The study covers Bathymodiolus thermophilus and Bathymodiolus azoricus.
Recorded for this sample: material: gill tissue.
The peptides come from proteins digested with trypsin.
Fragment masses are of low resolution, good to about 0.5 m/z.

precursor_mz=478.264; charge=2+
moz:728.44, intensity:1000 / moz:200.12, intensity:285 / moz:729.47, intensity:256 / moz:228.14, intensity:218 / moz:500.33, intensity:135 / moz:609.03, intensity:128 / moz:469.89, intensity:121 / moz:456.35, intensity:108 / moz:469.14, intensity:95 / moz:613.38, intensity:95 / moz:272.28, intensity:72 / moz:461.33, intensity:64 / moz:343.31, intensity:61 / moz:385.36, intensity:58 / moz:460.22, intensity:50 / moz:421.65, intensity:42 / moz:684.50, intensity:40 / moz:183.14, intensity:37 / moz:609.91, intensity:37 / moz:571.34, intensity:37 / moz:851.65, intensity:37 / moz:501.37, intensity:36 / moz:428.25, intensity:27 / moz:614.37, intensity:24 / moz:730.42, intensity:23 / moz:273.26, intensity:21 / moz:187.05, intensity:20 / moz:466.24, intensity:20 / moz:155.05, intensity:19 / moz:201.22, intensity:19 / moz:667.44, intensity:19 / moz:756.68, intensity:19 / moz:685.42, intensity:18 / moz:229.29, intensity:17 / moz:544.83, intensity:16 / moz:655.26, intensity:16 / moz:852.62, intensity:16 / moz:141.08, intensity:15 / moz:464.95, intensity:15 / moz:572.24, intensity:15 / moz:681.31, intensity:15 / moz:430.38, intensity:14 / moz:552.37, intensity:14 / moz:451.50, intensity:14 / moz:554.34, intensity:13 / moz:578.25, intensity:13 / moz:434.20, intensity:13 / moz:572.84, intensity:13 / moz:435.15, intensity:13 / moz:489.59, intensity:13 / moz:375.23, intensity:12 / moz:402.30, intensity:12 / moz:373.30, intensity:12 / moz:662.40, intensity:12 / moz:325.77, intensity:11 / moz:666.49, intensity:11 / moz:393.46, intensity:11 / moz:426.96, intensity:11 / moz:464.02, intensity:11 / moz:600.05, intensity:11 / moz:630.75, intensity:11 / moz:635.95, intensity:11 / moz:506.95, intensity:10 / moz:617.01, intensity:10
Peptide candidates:
1. NIDIDIPR	99%
PTMs: none | Theoretical neutral mass: 954.5134 Da | Matched intensity: 71% | Bond coverage: 5 of 7
Peak assignments:
272.28 → y2
385.36 → y3
500.33 → y4
613.38 → y5
728.44 → y6
228.14 → b2
343.31 → b3
456.35 → b4
571.34 → b5
684.50 → b6
200.12 → a2
428.25 → a4
469.14 → precursor-H2O^2
501.37 → y4 M+1
572.24 → b5 M+1
614.37 → y5 M+1
685.42 → b6 M+1
729.47 → y6 M+1